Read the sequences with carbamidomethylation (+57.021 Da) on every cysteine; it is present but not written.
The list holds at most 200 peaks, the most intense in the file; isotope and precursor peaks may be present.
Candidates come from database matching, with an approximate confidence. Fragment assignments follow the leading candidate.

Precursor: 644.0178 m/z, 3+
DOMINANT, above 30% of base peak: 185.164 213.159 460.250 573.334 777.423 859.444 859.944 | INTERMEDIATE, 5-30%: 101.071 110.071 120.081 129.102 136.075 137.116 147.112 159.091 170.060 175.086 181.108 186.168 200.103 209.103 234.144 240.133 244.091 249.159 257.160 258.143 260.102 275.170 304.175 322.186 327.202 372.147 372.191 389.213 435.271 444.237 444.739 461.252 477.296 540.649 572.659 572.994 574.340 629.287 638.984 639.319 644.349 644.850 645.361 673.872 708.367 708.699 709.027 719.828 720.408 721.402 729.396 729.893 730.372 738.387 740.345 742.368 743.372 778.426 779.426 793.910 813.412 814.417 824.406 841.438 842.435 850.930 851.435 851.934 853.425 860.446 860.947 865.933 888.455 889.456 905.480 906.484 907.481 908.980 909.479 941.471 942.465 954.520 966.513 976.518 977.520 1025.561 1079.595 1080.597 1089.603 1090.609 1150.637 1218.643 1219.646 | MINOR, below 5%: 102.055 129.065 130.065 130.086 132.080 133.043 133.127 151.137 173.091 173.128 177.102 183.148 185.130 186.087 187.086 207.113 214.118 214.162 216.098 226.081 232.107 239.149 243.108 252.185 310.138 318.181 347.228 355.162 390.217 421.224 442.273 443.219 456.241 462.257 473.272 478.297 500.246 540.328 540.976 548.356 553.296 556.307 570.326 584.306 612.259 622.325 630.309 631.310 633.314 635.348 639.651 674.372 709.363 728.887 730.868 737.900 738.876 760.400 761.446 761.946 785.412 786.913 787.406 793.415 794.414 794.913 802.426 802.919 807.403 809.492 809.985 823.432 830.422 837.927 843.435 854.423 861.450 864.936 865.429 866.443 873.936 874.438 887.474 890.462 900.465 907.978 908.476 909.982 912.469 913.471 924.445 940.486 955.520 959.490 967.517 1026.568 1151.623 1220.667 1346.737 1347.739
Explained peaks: 147.112 y1 +K, 275.170 y2 +Q, 389.213 y3 +N, 460.250 y4 +A, 573.334 y5 +L, 720.408 y6 +F, 777.423 y7 +G, 905.480 y8 +Q, 976.518 y9 +A, 1089.603 y10 +L, 1218.643 y11 +E, 1346.737 y12 +K, 673.872 y12++, 737.900 y13++ +Q, 802.426 y14++ +E, 859.444 y15++ +N, 908.980 y16++ +V, 213.159 b2 +LV, 327.202 b3 +N, 456.241 b4 +E, 584.306 b5 +Q, 841.438 b7 +KE, 421.224 b7++, 954.520 b8 +L, 1025.561 b9 +A, 129.102 y1-H2O, 130.086 y1-NH3, 257.160 y2-H2O, 258.143 y2-NH3, 372.191 y3-NH3, 443.219 y4-NH3, 556.307 y5-NH3, 760.400 y7-NH3, 888.455 y8-NH3, 959.490 y9-NH3, 793.415 y14-H2O++, 793.910 y14-NH3++, 850.930 y15-NH3++, 900.465 y16-NH3++, 823.432 b7-H2O, 824.406 b7-NH3, 185.164 a2, 186.087 internal QG, 200.103 internal AQ, 214.118 internal VN, 216.098 internal NE-CO, 226.081 internal NE-H2O, 243.108 internal NQ, 244.091 internal NE, 318.181 internal GFL, 500.246 internal NEQK, 101.071 immonium Q, 102.055 immonium E, 120.081 immonium F, 186.168 a2 iso1, 214.162 b2 iso1, 390.217 y3 iso1, 461.252 y4 iso1, 462.257 y4 iso2, 574.340 y5 iso1, 674.372 y12++ iso1, 778.426 y7 iso1, 779.426 y7 iso2, 794.414 y14-NH3++ iso1, 794.913 y14-NH3++ iso2, 842.435 b7 iso1, 843.435 b7 iso2, 851.435 y15-NH3++ iso1, 851.934 y15-NH3++ iso2, 859.944 y15++ iso1, 860.446 y15++ iso2, 860.947 y15++ iso3, 889.456 y8-NH3 iso1, 890.462 y8-NH3 iso2, 906.484 y8 iso1, 907.481 y8 iso2, 909.479 y16++ iso1, 909.982 y16++ iso2, 955.520 b8 iso1, 977.520 y9 iso1, 1026.568 b9 iso1, 1090.609 y10 iso1, 1219.646 y11 iso1, 1347.739 y12 iso1
Peptide: LVNEQKELAQGFLANQK, 99%
PTMs: none; Chemical formula: C85H140N24O27; Calculated monoisotopic mass: 1929.0320 Da; Precursor mass error: -0.2 ppm; Bonds covered: 16 of 16; Taxon: Homo sapiens; Observed mass: 1929.032 Da; Order taken from the database: none

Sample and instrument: The material is from Homo sapiens. Sample conditions: extract: whole proteome; method: triplex SILAC (light/medium/heavy), basic reversed-phase fractionation, Q Exactive; silac mix: light lenalidomide 1 uM, medium lenalidomide 10 uM, heavy DMSO; fraction: 12. Digestion: trypsin. Fragmentation by HCD.